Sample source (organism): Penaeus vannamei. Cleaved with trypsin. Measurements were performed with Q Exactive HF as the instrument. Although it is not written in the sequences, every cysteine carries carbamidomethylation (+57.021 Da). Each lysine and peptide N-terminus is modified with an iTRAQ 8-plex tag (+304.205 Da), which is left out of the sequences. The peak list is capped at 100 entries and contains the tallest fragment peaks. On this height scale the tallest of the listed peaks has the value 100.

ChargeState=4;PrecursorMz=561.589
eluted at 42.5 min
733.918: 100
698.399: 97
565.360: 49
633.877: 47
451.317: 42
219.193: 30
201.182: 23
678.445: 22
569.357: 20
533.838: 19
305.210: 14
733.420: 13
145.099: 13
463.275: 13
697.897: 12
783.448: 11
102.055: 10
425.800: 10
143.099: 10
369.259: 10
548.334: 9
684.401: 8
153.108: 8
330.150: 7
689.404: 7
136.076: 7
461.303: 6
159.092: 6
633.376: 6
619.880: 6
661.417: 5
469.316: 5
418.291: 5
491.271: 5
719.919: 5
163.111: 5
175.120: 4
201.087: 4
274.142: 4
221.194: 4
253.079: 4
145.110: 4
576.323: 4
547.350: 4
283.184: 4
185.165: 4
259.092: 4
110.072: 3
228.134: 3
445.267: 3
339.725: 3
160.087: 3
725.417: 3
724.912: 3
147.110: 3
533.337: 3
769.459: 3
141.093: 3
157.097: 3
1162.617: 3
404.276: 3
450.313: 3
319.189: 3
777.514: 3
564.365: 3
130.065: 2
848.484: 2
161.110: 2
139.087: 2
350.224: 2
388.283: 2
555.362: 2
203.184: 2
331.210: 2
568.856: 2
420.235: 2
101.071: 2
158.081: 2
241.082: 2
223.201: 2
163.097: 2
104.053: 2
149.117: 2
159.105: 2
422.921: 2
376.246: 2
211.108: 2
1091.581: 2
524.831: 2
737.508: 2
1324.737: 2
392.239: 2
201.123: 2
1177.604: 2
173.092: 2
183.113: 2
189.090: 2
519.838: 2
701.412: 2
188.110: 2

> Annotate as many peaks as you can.
y1 = 451.317 | y2 = 565.360 | y2^2+ = 283.184 | y3 = 678.445 | y3^2+ = 339.725 | y4 = 777.514 | b1 = 737.508 | b1^2+ = 369.259 | b2^2+ = 425.800 | b3^2+ = 469.316 | b4^2+ = 533.838 | b5^2+ = 569.357 | b6^2+ = 633.877 | b7^2+ = 698.399 | b8^2+ = 733.918 | b9^2+ = 783.448 | y2-H2O = 547.350 | y2-NH3 = 548.334 | y3-NH3 = 661.417 | y3-NH3^2+ = 331.210 | b4-H2O^2+ = 524.831 | b8-H2O^2+ = 724.912 | internal-EA-CO = 173.092 | internal-LS-H2O = 183.113 | internal-EA = 201.087 | internal-LS = 201.123 | internal-LN = 228.134 | internal-EE-H2O = 241.082 | internal-EE = 259.092 | immonium E = 102.055 | tag ion = 305.210 | b8-H2O^2+ 13C = 725.417

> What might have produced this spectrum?
KLSEAEEAVLNK
Est. probability: 99%

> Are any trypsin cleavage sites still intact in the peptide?
1, after K1.